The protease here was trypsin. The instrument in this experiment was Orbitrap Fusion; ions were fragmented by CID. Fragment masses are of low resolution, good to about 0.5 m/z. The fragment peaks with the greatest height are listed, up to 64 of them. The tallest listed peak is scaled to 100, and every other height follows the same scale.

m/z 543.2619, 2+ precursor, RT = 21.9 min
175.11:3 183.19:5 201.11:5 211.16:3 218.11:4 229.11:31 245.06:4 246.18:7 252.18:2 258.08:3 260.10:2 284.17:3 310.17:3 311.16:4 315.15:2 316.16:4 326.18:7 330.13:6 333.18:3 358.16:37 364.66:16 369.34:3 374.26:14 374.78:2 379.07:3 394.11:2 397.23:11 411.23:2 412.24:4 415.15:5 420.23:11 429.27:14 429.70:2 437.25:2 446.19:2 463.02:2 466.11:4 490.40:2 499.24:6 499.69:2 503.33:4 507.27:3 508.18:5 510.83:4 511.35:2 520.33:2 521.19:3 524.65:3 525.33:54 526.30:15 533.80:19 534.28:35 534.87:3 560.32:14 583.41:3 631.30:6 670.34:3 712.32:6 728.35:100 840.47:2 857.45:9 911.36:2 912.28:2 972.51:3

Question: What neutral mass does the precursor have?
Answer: The m/z less the proton mass (1.00728), all multiplied by 2, is 1084.509 Da.

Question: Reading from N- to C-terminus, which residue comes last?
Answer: Arginine [R].

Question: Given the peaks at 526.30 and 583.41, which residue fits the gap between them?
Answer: The difference is 57.11, which corresponds to glycine (G), residue mass 57.02.

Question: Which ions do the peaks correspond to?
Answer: 175.11 [y1+] | 246.18 [y2+] | 374.26 [y3+] | 503.33 [y4+] | 560.32 [y5+] | 631.30 [y6+] | 316.16 [y6++] | 728.35 [y7+] | 364.66 [y7++] | 857.45 [y8+] | 429.27 [y8++] | 972.51 [y9+] | 229.11 [b2+] | 358.16 [b3+] | 526.30 [b5+] | 583.41 [b6+] | 712.32 [b7+] | 911.36 [b9+] | 420.23 [y8-H2O++] | 211.16 [b2-H2O+] | 437.25 [b4-H2O+] | 508.18 [b5-H2O+] | 201.11 [a2+] | 330.13 [a3+] | 534.28 [p-H2O++]

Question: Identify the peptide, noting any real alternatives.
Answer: LDEPAGEQAR (99%)